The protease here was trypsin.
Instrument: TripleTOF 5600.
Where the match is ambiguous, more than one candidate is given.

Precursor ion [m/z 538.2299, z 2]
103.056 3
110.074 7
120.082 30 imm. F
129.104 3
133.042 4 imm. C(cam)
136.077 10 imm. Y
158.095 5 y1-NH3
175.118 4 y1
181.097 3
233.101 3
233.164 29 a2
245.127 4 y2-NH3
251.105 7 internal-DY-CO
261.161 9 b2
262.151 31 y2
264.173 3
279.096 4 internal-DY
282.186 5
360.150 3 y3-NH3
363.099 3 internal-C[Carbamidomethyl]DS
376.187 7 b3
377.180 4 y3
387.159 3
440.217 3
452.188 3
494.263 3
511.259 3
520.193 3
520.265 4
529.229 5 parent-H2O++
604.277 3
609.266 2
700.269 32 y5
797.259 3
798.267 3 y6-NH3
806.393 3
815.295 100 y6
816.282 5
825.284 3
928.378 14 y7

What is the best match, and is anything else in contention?
FLDYC[Carbamidomethyl]DSR
Confidence: 99%
Competing matches: -

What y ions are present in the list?
y1, y2, y3, y5, y6 and y7.

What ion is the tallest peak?
The signal at m/z 815.295 corresponds to y6, namely the last 6 residues (DYCDSR), charge 1+.